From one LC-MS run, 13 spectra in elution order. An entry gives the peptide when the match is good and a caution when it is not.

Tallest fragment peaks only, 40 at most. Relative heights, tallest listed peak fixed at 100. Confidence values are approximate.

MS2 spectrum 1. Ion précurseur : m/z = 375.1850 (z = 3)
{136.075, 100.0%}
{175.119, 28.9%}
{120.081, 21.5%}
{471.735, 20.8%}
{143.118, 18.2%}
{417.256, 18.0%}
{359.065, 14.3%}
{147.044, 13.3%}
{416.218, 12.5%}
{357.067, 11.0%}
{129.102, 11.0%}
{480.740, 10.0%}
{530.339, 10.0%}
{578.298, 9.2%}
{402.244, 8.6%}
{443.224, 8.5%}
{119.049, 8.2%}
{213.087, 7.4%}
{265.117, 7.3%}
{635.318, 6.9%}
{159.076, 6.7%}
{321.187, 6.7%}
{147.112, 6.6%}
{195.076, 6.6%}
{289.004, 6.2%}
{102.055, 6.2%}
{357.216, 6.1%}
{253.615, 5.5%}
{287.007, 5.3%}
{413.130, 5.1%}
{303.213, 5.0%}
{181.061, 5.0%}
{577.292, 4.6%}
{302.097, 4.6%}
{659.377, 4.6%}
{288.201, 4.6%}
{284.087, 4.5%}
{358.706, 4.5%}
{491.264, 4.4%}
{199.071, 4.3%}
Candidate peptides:
1. YEDE(cam)INKR: 45%
2. YED(cam)EINKR: 30%
The fragments leave the site open.
Fragment annotation for the leading candidate: 102.055: E immonium, 136.075: Y immonium, 175.119: y1, 265.117: a2, 284.087: internal DE(cam)-H2O, 302.097: internal DE(cam), 303.213: y2, 358.706: y5++, 416.218: y6++, 417.256: y3, 471.735: y7-H2O++, 480.740: y7++, 530.339: y4

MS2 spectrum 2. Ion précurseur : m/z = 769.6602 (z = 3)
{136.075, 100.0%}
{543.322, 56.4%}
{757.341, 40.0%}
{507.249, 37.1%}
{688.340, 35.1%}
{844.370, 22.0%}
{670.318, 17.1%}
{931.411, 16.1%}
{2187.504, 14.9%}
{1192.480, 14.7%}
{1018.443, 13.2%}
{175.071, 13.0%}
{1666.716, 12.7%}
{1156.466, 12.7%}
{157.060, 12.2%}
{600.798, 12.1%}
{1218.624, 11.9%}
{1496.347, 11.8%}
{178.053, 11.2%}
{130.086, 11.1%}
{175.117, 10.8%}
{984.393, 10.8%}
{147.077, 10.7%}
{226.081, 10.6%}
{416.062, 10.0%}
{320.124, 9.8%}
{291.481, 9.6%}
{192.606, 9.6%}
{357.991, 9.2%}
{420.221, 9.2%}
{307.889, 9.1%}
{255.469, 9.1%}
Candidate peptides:
1. SSYSSGSSGGSGISSSSSSYSGTSR selected as M+1: 90%
Modifications: none
Fragment annotation: 136.075: Y immonium, 147.077: a2, 157.060: b2-H2O, 175.071: b2, 175.117: y1, 320.124: b3-H2O, 420.221: y4, 507.249: y5, 670.318: y6, 757.341: y7, 844.370: y8, 931.411: y9, 1018.443: y10

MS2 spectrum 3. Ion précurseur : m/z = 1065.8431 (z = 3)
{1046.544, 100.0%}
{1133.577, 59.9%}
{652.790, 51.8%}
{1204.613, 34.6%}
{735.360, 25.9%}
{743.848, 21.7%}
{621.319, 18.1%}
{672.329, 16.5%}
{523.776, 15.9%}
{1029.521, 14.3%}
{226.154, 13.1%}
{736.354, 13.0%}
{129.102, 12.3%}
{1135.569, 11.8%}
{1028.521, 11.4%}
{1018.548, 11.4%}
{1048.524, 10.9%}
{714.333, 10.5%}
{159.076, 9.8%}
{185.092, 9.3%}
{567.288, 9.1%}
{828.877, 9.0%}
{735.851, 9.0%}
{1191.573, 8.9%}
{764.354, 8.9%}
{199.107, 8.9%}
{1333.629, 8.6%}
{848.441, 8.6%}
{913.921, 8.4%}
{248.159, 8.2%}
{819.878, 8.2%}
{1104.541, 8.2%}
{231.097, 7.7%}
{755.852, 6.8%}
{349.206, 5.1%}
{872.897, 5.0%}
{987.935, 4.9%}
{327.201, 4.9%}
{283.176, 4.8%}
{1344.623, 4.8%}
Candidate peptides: unknown

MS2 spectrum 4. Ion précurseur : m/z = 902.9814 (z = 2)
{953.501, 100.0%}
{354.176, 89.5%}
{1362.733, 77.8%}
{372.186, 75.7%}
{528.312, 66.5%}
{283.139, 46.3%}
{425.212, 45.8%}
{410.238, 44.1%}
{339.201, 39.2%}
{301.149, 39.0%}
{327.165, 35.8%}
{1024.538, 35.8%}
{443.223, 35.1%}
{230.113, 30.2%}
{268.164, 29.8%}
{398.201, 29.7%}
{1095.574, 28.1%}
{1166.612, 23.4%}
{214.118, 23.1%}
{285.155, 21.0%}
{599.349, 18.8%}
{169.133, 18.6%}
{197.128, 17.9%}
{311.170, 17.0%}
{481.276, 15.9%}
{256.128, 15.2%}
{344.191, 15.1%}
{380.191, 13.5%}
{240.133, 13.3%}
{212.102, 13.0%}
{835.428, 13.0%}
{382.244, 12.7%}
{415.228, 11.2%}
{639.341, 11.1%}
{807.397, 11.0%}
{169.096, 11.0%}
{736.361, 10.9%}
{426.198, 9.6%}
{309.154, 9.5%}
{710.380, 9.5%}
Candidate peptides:
1. SAAAAAPVAAAPS(fo)AAAPAAAAK: 35%
Fragment annotation: 169.096: internal AP, 169.133: internal PV-CO, 197.128: internal PV, 212.102: b3-H2O, 214.118: internal AAA, 230.113: b3, 240.133: internal AAP, 268.164: internal APV, 283.139: b4-H2O, 285.155: internal AAAA, 301.149: b4, 311.170: internal AAAP, 339.201: internal AAPV, 344.191: a5, 354.176: b5-H2O, 372.186: b5, 410.238: internal PVAAA, 415.228: a6, 425.212: b6-H2O, 426.198: internal PS(fo)AAA, 443.223: b6, 528.312: y6, 599.349: y7, 639.341: b8, 710.380: b9, 953.501: y11, 1024.538: y12, 1095.574: y13, 1166.612: y14, 1362.733: y16

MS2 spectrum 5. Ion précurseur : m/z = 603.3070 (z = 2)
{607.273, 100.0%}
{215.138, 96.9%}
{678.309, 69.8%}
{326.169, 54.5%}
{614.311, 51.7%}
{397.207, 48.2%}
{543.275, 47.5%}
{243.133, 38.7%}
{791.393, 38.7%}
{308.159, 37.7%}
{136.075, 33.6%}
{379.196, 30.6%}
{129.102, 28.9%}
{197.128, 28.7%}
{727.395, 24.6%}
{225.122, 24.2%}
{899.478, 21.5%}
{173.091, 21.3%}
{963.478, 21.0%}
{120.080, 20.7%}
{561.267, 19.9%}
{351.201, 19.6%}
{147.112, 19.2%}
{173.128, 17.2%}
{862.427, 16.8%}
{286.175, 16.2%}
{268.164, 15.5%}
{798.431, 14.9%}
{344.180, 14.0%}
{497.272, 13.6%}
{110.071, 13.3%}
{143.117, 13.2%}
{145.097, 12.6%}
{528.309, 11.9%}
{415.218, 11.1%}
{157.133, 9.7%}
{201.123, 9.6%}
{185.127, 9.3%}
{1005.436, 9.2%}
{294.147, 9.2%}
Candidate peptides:
1. ELTALAPS(fo)TM(ox)K: 60%
2. ELTALAPST(fo)M(ox)K: 25%
The fragments leave the site open.
Fragment annotation for the leading candidate: 129.102: y1-H2O, 145.097: internal TA-CO, 147.112: y1, 157.133: internal AL-CO, 173.091: internal TA, 185.127: internal AL, 215.138: a2, 225.122: b2-H2O, 243.133: b2, 268.164: internal LTA-H2O, 286.175: internal LTA, 294.147: y2, 326.169: b3-H2O, 344.180: b3, 397.207: b4-H2O, 415.218: b4, 543.275: y5-CH4SO, 607.273: y5, 614.311: y6-CH4SO, 678.309: y6, 727.395: y7-CH4SO, 791.393: y7, 798.431: y8-CH4SO, 862.427: y8, 899.478: y9-CH4SO, 963.478: y9

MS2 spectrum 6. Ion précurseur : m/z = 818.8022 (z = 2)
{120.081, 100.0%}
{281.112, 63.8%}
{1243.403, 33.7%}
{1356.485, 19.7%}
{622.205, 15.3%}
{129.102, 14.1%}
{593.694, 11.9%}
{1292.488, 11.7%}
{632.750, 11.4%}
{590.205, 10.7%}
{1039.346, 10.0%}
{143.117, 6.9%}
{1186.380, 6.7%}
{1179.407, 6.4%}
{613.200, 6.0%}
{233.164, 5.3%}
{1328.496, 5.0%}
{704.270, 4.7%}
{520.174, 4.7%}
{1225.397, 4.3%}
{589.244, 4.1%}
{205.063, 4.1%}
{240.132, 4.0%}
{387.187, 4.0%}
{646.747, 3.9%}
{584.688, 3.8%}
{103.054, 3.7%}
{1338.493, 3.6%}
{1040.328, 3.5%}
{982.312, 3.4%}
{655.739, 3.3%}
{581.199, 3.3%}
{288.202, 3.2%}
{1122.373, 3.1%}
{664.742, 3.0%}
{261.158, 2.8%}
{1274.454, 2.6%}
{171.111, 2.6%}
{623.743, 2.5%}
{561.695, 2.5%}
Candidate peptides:
1. KEESDDDM(diox)GM(ox)GLFD: 90%
Modifications: dioxidation on M8 and oxidation on M10
Fragment annotation: 120.081: F immonium, 143.117: internal GL-CO, 171.111: internal GL, 205.063: internal GM(ox), 233.164: internal LF-CO, 240.132: b2-H2O, 261.158: internal LF, 281.112: y2, 387.187: b3, 520.174: b9++, 584.688: b10-H2O++, 589.244: b5, 593.694: b10++, 613.200: b11-H2O++, 622.205: b11++, 704.270: b6, 1039.346: b9, 1179.407: b11-CH4SO, 1186.380: b10, 1225.397: b11-H2O, 1243.403: b11, 1292.488: b12-CH4SO, 1328.496: a12, 1356.485: b12

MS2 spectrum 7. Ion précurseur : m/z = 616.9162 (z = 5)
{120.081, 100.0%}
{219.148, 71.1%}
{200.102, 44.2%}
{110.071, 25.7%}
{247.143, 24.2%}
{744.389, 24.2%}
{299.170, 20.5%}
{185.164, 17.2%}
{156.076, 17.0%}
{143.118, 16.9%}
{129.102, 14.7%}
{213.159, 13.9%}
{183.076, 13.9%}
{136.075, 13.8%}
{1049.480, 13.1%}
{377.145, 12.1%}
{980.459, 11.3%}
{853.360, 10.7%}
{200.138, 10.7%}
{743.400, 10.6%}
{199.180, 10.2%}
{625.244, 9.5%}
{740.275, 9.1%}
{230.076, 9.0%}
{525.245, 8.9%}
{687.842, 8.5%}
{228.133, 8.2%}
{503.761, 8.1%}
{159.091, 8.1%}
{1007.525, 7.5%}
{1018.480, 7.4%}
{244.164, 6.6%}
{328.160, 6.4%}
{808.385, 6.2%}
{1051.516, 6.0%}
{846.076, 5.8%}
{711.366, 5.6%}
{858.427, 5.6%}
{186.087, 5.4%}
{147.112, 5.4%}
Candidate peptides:
1. FVAQVIVLNHPGQIHAGYSPVLDC(cam)HTAH: 90%
Modifications: carbamidomethylation on C24
Fragment annotation: 110.071: H immonium, 120.081: F immonium, 136.075: Y immonium, 156.076: y1, 185.164: internal VI-CO, 186.087: internal GQ, 200.102: internal AQ, 200.138: internal QV-CO, 213.159: internal VI, 219.148: a2, 228.133: internal QV, 247.143: b2, 299.170: internal VAQ, 328.160: y3, 525.245: y9++, 625.244: y5, 740.275: y6, 743.400: b21+++, 808.385: y22+++, 853.360: y7, 980.459: y18++, 1007.525: b19-H2O++, 1049.480: y9

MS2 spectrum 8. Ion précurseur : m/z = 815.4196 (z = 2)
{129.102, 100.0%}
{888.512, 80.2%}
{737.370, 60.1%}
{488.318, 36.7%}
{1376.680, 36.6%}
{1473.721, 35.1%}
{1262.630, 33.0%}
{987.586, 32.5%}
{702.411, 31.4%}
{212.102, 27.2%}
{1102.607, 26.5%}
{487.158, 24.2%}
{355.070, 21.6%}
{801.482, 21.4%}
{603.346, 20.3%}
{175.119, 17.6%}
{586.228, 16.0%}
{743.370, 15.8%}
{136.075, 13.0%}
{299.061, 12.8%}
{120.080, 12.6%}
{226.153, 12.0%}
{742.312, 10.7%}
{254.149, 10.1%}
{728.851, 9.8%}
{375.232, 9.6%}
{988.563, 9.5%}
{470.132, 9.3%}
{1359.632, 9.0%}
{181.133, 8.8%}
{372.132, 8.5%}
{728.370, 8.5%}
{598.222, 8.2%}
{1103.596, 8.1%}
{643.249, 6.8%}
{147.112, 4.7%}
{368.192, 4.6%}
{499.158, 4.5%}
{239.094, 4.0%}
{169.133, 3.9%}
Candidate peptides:
1. (cam)-VPNC(cam)DVSVVDLTVR: 85%
Modifications: carbamidomethylation on the N-terminus and carbamidomethylation on C4
Fragment annotation: 129.102: a1, 175.119: y1, 212.102: internal PN, 226.153: a2, 254.149: b2, 368.192: b3, 372.132: internal PNC(cam), 375.232: y3, 487.158: internal PNC(cam)D, 488.318: y4, 586.228: internal PNC(cam)DV, 603.346: y5, 643.249: b5, 702.411: y6, 728.370: y13-H2O++, 728.851: y13-NH3++, 737.370: y13++, 742.312: b6, 801.482: y7, 888.512: y8, 987.586: y9, 1102.607: y10, 1262.630: y11, 1376.680: y12, 1473.721: y13

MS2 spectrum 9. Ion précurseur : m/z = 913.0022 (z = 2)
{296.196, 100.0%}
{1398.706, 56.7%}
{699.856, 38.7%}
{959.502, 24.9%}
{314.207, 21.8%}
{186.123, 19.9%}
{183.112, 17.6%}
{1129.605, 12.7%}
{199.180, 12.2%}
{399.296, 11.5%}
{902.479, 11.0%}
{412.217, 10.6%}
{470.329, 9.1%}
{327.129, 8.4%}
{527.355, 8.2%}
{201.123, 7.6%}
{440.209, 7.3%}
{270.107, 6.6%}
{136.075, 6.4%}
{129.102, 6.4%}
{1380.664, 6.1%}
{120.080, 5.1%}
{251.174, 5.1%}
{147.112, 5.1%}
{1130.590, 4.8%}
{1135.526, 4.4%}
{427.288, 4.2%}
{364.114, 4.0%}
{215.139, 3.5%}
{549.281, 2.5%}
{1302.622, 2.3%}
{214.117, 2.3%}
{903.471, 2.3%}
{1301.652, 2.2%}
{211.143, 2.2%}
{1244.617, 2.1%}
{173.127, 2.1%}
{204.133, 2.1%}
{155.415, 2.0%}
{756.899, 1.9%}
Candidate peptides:
1. VTLIPGDGIGPE(me)ISESVK: 80%
2. VTLIPGDGIGPEISE(me)SVK: 5%
The fragments leave the site open.
Fragment annotation for the leading candidate: 129.102: y1-H2O, 147.112: y1, 173.127: a2, 183.112: b2-H2O, 201.123: b2, 211.143: internal IP, 215.139: internal TL, 270.107: internal PGD, 296.196: b3-H2O, 314.207: b3, 327.129: internal PGDG, 399.296: a4, 427.288: b4, 440.209: internal PGDGI, 549.281: y5, 699.856: y14++, 902.479: y8, 959.502: y9, 1129.605: y11, 1301.652: y13, 1398.706: y14

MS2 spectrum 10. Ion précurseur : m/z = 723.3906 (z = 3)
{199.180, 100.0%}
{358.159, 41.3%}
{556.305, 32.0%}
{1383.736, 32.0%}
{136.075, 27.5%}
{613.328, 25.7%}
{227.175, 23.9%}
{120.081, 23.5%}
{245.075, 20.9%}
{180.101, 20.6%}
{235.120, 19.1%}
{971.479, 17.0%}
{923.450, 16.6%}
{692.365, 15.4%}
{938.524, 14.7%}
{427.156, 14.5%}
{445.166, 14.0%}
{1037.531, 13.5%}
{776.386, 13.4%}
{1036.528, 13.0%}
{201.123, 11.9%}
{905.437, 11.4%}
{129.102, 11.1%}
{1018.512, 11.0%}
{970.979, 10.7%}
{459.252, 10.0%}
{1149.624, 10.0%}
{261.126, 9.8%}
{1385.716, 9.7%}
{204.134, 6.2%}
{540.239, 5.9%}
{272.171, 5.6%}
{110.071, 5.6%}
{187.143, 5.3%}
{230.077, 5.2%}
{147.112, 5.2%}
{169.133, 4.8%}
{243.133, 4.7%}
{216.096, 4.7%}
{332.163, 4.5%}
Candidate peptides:
1. LIDNNTLPHLLFYGPPGTGK selected as M+1: 99%
Modifications: none
Fragment annotation: 110.071: H immonium, 120.081: F immonium, 129.102: y1-H2O, 136.075: Y immonium, 147.112: y1, 199.180: a2, 204.134: y2, 216.096: internal NT, 227.175: b2, 230.077: internal DN, 445.166: internal DNNT, 459.252: y5, 556.305: y6, 613.328: y7, 692.365: y13++, 776.386: y8, 905.437: y9-H2O, 923.450: y9, 970.979: y18++, 971.479: y18++ iso1, 1018.512: b9, 1036.528: y10, 1037.531: y10 iso1, 1149.624: y11, 1383.736: y13

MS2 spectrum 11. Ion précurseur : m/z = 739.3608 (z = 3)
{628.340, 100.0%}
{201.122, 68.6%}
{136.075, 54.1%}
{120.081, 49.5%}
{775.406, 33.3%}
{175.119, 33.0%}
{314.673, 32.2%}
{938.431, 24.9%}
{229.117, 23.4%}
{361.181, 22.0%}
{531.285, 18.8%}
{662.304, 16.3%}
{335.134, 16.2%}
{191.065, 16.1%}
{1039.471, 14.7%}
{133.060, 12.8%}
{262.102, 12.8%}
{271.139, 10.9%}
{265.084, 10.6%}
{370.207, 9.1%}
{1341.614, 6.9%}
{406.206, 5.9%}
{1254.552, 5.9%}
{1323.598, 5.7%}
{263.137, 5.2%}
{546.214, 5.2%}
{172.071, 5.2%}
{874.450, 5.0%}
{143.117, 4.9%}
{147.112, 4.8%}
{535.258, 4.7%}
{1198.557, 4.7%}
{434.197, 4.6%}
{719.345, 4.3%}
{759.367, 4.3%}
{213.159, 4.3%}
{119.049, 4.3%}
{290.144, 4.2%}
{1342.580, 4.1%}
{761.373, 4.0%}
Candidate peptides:
1. DLYSNVVLSGGSTM(ox)FPGIADR selected as M+1: 90%
Modifications: oxidation on M14
Fragment annotation: 120.081: F immonium, 136.075: Y immonium, 175.119: y1, 201.122: a2, 213.159: internal VL, 229.117: b2, 290.144: y2, 314.673: y6++, 361.181: y3, 531.285: y5, 628.340: y6, 775.406: y7

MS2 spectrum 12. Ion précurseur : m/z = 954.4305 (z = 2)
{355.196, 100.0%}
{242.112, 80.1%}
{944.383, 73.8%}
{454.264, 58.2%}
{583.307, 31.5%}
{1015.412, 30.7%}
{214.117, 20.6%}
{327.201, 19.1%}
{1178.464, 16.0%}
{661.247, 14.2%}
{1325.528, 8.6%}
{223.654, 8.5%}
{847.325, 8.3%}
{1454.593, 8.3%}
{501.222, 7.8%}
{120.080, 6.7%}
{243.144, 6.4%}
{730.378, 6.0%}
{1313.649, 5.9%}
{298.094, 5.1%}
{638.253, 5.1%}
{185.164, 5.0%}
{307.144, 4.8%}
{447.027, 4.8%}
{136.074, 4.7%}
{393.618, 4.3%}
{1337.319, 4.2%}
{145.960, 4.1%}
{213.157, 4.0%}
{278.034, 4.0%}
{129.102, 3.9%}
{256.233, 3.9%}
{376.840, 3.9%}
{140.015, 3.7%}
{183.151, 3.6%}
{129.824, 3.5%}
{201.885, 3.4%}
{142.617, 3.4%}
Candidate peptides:
1. (fo)-NVLVEFYAPWC(cam)GHC(cam)K: 90%
Modifications: formylation on the N-terminus, carbamidomethylation on C11 and carbamidomethylation on C14
Fragment annotation: 120.080: F immonium, 129.102: y1-H2O, 136.074: Y immonium, 185.164: internal VL-CO, 213.157: internal VL, 214.117: a2, 242.112: b2, 298.094: internal HC(cam), 307.144: y2, 327.201: a3, 355.196: b3, 454.264: b4, 501.222: y4, 583.307: b5, 661.247: y5, 730.378: b6, 847.325: y6, 944.383: y7, 1015.412: y8, 1454.593: y11

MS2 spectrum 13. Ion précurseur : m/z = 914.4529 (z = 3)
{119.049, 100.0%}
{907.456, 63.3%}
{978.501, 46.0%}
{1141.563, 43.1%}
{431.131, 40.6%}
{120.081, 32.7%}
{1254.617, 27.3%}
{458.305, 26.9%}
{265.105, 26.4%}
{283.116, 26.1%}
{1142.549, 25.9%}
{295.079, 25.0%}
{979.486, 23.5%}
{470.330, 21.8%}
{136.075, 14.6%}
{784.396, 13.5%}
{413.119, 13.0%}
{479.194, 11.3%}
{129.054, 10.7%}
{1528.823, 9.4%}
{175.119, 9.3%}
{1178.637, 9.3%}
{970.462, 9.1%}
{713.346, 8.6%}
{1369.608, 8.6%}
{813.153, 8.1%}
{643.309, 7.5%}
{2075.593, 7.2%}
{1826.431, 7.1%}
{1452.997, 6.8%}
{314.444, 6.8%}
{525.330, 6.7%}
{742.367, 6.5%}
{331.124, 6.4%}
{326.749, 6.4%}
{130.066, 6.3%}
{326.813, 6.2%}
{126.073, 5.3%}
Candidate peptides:
1. APAC(cam)LSLAWSADGSVLYAGYNDGLIR selected as M+1: 90%
Modifications: carbamidomethylation on C4
Fragment annotation: 136.075: Y immonium, 175.119: y1, 331.124: internal SADG, 458.305: y4, 713.346: b7, 784.396: b8, 907.456: y8, 970.462: b9, 978.501: y9, 1141.563: y10, 1254.617: y11, 1369.608: b14-H2O

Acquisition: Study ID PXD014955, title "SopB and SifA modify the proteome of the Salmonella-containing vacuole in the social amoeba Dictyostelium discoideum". Species listed for the study: Dictyostelium discoideum and Salmonella enterica subsp. enterica serovar Typhimurium str. 14028S. Recorded for this sample: fraction: gel slice 7. The enzyme used for digestion was trypsin. Fragment spectra were generated by HCD and measured on Q Exactive.